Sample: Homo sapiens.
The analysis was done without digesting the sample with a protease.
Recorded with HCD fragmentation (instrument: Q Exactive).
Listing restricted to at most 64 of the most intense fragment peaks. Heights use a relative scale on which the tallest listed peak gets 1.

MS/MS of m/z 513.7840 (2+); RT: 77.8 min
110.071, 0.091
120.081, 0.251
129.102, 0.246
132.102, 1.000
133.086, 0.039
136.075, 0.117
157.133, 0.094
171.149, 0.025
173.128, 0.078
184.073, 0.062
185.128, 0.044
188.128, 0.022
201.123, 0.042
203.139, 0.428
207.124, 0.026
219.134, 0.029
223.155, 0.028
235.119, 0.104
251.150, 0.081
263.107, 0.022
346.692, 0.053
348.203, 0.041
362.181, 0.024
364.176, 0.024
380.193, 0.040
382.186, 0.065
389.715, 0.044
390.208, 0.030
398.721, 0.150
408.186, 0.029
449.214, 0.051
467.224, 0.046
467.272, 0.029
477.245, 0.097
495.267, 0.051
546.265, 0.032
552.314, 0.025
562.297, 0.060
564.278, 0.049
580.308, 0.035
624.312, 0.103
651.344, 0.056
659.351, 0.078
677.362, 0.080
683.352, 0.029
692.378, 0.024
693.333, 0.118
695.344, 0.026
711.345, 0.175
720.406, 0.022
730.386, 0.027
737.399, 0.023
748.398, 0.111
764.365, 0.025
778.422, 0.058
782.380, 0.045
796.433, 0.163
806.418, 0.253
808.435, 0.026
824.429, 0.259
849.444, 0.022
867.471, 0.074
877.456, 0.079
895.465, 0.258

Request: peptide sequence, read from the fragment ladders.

The precursor ion (m/z 513.7840, charge 2+) has a neutral mass of 1025.553 Da.

b series, N-terminal end first, starting from the mass of a proton (1.007):
b? 382.186: +381.179 = a gap (residues unknown)
b? 495.267: +113.081 = L/I
b? 624.312: +129.045 = E
b? 711.345: +87.033 = S
b? 824.429: +113.084 = L/I
b? 895.465: +71.036 = A
From the final b ion to the whole peptide (MH+ minus water): 113.09 = L/I

Result: <gap 381.179>LESLAL, incomplete where a mass is shown. L = Leu or Ile.

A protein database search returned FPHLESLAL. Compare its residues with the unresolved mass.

381.179 Da is FPH, whose residues add up to 381.180.
The peptide's calculated mass is 1025.555 Da.

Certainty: very high
Labelled peaks:
| m/z | ion |
|---|---|
| 110.071 | H immonium |
| 120.081 | F immonium |
| 132.102 | y1 |
| 173.128 | int(SL-CO) |
| 185.128 | y2-H2O |
| 201.123 | int(SL) |
| 203.139 | y2 |
| 207.124 | int(PH-CO) |
| 223.155 | int(HL-CO) |
| 235.119 | int(PH) |
| 251.150 | int(HL) |
| 348.203 | int(PHL) |
| 362.181 | int(HLE-H2O) |
| 364.176 | b3-H2O |
| 380.193 | int(HLE) |
| 382.186 | b3 |
| 467.224 | int(HLES) |
| 467.272 | a4 |
| 477.245 | int(PHLE) |
| 495.267 | b4 |
| 564.278 | int(PHLES) |
| 624.312 | b5 |
| 677.362 | int(PHLESL) |
| 683.352 | a6 |
| 693.333 | b6-H2O |
| 711.345 | b6 |
| 796.433 | a7 |
| 806.418 | b7-H2O |
| 824.429 | b7 |
| 867.471 | a8 |
| 877.456 | b8-H2O |
| 895.465 | b8 |